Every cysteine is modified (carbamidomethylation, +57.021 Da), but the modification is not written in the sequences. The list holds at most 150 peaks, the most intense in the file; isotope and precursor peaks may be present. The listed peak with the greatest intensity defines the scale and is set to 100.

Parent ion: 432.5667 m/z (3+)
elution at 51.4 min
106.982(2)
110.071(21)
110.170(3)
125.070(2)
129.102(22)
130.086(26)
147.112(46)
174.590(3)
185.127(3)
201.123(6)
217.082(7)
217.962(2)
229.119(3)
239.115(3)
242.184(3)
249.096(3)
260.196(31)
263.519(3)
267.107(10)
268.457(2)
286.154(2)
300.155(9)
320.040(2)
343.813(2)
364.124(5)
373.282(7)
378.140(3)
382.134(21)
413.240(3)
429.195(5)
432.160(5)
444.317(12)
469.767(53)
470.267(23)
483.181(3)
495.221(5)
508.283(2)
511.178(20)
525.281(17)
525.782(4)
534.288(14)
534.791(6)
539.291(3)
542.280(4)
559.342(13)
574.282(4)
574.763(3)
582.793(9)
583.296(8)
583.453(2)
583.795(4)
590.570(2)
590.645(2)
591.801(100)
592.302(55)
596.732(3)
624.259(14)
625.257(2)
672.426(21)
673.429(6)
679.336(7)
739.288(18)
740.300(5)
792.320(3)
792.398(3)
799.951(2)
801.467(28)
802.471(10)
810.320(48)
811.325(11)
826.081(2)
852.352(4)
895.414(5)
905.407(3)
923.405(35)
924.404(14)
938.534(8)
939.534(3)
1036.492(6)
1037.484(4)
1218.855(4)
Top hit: IDEHELDALLK (0.99)
Mods: none
Chemical formula: C57H94N14O20
Precursor mass error: +1.1 ppm
Intensity explained: 80%
Backbone bonds with an ion: 10 of 10
Protein match: Calretinin (CALB2, P22676)
Location: 215-225
Precursor neutral mass: 1294.678 Da
Stretches of unproven order: none
Identified fragments: immonium H (110.071); y1-H2O (129.102); y1-NH3 (130.086); y1 (147.112); internal AL (185.127); a2 (201.123); b2 (229.119); internal EH-CO (239.115); y2-H2O (242.184); internal EH-H2O (249.096); y2 (260.196); internal EH (267.107); internal LDA (300.155); internal DEH-H2O (364.124); y3 (373.282); internal DEH (382.134); internal LDAL (413.240); internal ELDA (429.195); y4 (444.317); y8^2 (469.767); y8^2 13C (470.267); b4 (495.221); internal DEHE (511.178); y9-H2O^2 (525.281); y9-H2O^2 13C (525.782); y9^2 (534.288); y9^2 13C (534.791); y5 (559.342); y10-H2O^2 (582.793); y10-H2O^2 13C (583.296); y10-H2O^2 13C2 (583.795); y10^2 (591.801); y10^2 13C (592.302); b5 (624.259); b5 13C (625.257); y6 (672.426); y6 13C (673.429); y7 (801.467); y7 13C (802.471); a8 (895.414); b8 (923.405); b8 13C (924.404); y8 (938.534); y8 13C (939.534); b9 (1036.492)

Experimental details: Sample: Homo sapiens. The peptide ions were fragmented by HCD.